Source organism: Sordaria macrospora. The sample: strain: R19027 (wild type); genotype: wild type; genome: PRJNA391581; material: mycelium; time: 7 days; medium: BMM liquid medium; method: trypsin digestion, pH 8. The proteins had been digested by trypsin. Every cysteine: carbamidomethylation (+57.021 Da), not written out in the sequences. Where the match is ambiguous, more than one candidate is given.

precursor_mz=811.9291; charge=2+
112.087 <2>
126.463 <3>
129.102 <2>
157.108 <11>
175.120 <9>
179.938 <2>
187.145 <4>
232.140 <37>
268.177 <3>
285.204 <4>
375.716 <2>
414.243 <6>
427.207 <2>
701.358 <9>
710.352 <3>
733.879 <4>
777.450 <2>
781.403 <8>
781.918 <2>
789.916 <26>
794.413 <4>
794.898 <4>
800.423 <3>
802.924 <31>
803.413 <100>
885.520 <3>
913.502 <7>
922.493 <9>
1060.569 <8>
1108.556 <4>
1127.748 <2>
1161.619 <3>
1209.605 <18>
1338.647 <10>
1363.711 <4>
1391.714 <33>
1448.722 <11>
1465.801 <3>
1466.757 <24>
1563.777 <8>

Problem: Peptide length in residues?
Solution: A total of 14 residues.

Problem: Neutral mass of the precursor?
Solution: 1621.844 Da, which is the difference m/z − 1.00728 multiplied by 2.

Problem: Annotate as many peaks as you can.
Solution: 175.120 (y(1)+); 232.140 (y(2)+); 710.352 (y(6)+); 922.493 (y(8)+); 1108.556 (y(10)+); 1209.605 (y(11)+); 1338.647 (y(12)+); 1466.757 (y(13)+); 733.879 (y(13)++); 285.204 (b(2)+); 414.243 (b(3)+); 701.358 (b(6)+); 800.423 (b(7)+); 913.502 (b(8)+); 1060.569 (b(9)+); 1161.619 (b(10)+); 1391.714 (b(12)+); 1448.722 (b(13)+); 157.108 (y(1)-H2O+); 268.177 (b(2)-NH3+); 1363.711 (a(12)+); 802.924 (p-H2O++); 803.413 (p-NH3++); 112.087 (imm. R-NH3)

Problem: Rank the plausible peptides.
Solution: RKETGEVLFTTEGR
Est. probability: 99%

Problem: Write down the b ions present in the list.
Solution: b2, b3, b6, b7, b8, b9, b10, b12 and b13.

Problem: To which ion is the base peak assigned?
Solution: m/z 803.413 corresponds to p-NH3++, i.e. the whole peptide after loss of ammonia.

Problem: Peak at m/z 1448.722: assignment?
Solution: At m/z 1448.722: b(13)+, corresponding to the first 13 residues (RKETGEVLFTTEG), charge 1+.

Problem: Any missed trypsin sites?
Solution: missed=2; after R1 and K2.